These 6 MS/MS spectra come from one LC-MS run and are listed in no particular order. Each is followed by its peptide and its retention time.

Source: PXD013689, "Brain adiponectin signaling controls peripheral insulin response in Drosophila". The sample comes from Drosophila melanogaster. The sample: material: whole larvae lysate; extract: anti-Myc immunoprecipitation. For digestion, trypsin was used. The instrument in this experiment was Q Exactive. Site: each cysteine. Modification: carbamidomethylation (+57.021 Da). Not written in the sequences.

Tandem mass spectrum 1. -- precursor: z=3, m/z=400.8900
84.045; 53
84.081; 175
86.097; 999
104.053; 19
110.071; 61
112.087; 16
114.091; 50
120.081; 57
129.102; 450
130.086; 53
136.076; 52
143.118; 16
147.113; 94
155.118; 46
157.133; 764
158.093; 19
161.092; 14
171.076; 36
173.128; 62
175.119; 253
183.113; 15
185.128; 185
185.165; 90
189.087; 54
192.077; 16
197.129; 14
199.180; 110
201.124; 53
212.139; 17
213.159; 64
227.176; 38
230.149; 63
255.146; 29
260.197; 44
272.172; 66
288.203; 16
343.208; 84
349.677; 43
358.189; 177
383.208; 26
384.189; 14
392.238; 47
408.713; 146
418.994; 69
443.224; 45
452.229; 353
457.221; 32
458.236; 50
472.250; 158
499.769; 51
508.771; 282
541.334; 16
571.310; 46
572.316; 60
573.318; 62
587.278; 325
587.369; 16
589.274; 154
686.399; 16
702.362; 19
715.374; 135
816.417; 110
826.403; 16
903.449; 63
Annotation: 175.119 -> y1, 272.172 -> y2, 343.208 -> y3, 472.250 -> y4, 587.278 -> y5, 715.374 -> y6, 358.189 -> y6(2+), 816.417 -> y7, 408.713 -> y7(2+), 903.449 -> y8, 452.229 -> y8(2+), 508.771 -> y9(2+), 185.128 -> b2, 158.093 -> y1-NH3, 255.146 -> y2-NH3, 349.677 -> y6-NH3(2+), 443.224 -> y8-H2O(2+), 499.769 -> y9-H2O(2+), 157.133 -> a2, 161.092 -> int. ST-CO, 171.076 -> int. ST-H2O, 173.128 -> int. LS-CO, 183.113 -> int. LS-H2O, 189.087 -> int. ST, 199.180 -> int. IL-CO, 201.124 -> int. LS, 212.139 -> int. TK-H2O, 227.176 -> int. IL, 230.149 -> int. TK, 84.045 -> imm. E-H2O, 84.081 -> imm. K-NH3, 86.097 -> imm. L/I, 112.087 -> imm. R-NH3
Match: AILSTKDEAPR - confident, 99%
RT: 48.5 min

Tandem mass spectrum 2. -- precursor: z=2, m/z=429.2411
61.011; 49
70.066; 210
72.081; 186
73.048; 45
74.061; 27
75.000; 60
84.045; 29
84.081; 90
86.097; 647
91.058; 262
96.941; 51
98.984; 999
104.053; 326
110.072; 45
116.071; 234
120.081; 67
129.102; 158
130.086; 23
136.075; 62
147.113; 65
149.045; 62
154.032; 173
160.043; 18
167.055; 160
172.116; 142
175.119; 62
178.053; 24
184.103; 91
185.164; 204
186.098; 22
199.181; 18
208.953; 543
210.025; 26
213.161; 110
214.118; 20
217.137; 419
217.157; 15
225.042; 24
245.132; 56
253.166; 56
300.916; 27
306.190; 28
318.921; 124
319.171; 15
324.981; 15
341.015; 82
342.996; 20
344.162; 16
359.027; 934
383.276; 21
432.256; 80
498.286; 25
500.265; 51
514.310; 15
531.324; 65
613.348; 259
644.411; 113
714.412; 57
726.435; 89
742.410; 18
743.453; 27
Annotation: 116.071 -> y1, 344.162 -> y3, 500.265 -> y4, 613.348 -> y5, 726.435 -> y6, 245.132 -> b2, 306.190 -> b5(2+), 742.410 -> b6, 217.137 -> a2, 714.412 -> a6, 383.276 -> int. LIR, 498.286 -> int. IRPM, 70.066 -> imm. P, 86.097 -> imm. L/I, 104.053 -> imm. M
Match: MLIRPMP - confident, 99%
RT: 87.5 min

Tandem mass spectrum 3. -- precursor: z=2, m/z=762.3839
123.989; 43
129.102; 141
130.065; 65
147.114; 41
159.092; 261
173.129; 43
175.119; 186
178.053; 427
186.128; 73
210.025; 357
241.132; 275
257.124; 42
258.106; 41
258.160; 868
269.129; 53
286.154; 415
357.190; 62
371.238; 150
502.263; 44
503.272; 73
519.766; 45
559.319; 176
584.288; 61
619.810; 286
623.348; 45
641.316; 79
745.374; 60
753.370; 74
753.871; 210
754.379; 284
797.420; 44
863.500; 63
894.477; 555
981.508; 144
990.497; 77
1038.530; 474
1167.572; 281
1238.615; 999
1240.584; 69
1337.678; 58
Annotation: 175.119 -> y1, 371.238 -> y3, 559.319 -> y5, 797.420 -> y7, 894.477 -> y8, 981.508 -> y9, 1038.530 -> y10, 519.766 -> y10(2+), 1167.572 -> y11, 584.288 -> y11(2+), 1238.615 -> y12, 619.810 -> y12(2+), 1337.678 -> y13, 286.154 -> b2, 357.190 -> b3, 258.160 -> a2, 753.370 -> prec-H2O(2+), 753.871 -> prec-NH3(2+), 258.106 -> int. AEG, 159.092 -> imm. W, 754.379 -> prec-NH3(2+) iso1
Match: WVAEGSPTHSTPVR - confident, 99%
RT: 58.5 min

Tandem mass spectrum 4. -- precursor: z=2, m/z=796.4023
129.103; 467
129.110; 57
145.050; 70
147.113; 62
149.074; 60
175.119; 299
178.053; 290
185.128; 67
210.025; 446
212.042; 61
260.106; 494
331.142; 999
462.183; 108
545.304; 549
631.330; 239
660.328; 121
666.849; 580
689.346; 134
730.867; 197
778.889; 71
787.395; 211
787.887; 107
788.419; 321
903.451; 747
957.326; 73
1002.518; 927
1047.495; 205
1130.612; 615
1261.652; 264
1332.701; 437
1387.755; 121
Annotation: 175.119 -> y1, 545.304 -> y5, 660.328 -> y6, 788.419 -> y7, 903.451 -> y8, 1002.518 -> y9, 1130.612 -> y10, 1261.652 -> y11, 631.330 -> y11(2+), 1332.701 -> y12, 666.849 -> y12(2+), 260.106 -> b2, 331.142 -> b3, 462.183 -> b4, 689.346 -> b6, 1047.495 -> b9, 787.395 -> prec-H2O(2+), 787.887 -> prec-NH3(2+), 185.128 -> int. AL
Match: MQAMKVDKDGALER - confident, 99%
RT: 67.3 min

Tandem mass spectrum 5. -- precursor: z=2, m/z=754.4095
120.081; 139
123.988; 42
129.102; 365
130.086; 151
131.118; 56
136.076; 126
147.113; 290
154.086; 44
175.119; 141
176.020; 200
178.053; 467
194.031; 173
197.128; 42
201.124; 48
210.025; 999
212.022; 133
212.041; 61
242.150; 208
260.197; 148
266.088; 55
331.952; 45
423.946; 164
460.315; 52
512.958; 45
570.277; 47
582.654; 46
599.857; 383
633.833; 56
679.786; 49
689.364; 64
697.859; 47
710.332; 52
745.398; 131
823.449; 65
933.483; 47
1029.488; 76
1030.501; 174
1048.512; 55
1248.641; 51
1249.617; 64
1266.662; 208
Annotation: 147.113 -> y1, 260.197 -> y2, 460.315 -> y4, 823.449 -> y7, 1266.662 -> y11, 633.833 -> y11(2+), 697.859 -> y12(2+), 242.150 -> b2, 933.483 -> b8, 1048.512 -> b9, 1248.641 -> b11, 129.102 -> y1-H2O, 130.086 -> y1-NH3, 1249.617 -> y11-NH3, 689.364 -> y12-NH3(2+), 1030.501 -> b9-H2O, 745.398 -> prec-H2O(2+), 120.081 -> imm. F
Match: LQSNNKTFDSLLK - confident, 99%
RT: 89.3 min

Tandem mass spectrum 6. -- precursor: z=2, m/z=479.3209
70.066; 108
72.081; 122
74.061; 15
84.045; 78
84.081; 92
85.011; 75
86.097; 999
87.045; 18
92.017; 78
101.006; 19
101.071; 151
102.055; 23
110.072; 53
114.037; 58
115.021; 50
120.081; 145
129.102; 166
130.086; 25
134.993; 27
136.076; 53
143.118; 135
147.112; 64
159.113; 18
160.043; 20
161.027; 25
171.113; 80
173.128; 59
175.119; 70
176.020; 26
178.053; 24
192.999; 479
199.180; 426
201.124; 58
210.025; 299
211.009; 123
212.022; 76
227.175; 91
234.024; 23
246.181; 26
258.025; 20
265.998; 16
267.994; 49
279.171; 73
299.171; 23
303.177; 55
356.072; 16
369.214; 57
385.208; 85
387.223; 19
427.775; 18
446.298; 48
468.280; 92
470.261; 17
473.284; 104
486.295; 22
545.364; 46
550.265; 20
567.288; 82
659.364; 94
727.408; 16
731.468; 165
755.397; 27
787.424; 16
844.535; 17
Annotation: 147.112 -> y1, 246.181 -> y2, 446.298 -> y4, 545.364 -> y5, 731.468 -> y7, 227.175 -> b2, 129.102 -> y1-H2O, 130.086 -> y1-NH3, 199.180 -> a2, 387.223 -> int. SVVT, 72.081 -> imm. V, 74.061 -> imm. T, 84.081 -> imm. K-NH3, 86.097 -> imm. L/I
Match: LLSVVTVVK - confident, 99%
RT: 95.9 min